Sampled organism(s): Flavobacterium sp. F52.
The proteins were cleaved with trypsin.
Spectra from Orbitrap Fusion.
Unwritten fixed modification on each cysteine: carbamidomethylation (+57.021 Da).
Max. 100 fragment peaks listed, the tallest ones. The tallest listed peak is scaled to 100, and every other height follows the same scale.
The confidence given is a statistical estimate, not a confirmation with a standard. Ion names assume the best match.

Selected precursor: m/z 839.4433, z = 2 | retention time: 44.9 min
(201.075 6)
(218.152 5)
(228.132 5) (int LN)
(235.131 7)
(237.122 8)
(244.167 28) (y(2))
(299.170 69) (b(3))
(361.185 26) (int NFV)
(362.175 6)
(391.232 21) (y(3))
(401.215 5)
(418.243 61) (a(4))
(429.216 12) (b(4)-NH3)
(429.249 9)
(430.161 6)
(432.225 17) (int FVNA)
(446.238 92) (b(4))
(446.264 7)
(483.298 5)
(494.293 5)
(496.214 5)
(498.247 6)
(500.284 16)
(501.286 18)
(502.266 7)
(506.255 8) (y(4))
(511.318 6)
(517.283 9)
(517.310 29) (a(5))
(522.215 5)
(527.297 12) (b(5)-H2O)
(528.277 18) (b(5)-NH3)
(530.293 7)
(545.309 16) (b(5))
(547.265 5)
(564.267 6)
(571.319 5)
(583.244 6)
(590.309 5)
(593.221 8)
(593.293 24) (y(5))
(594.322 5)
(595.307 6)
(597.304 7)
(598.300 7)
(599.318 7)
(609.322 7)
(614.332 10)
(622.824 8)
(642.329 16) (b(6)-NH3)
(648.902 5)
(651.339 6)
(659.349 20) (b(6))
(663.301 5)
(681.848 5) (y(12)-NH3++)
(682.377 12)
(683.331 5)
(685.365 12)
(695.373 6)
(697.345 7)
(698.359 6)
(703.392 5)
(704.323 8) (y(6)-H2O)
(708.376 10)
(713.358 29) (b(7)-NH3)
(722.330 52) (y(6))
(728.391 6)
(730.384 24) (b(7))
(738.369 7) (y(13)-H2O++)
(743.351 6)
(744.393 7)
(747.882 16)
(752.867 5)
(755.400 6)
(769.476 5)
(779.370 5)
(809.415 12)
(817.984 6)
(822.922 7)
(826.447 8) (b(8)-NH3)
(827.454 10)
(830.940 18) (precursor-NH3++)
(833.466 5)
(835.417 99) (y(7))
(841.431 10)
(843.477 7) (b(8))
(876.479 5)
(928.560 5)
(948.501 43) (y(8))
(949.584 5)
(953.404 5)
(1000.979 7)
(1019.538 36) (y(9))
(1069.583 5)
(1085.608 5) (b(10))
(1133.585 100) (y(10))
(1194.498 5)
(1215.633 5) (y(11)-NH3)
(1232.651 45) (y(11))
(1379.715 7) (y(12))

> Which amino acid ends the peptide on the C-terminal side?
Lysine [K].

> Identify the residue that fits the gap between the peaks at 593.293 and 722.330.
The residue matching the gap of 129.037 is glutamate (E), residue mass 129.043.

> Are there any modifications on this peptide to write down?
Nope.

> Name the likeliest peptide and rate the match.
- ALNFVNALLESDFPK	0.99

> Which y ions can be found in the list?
y2, y3, y4, y5, y6, y7, y8, y9, y10, y11 and y12.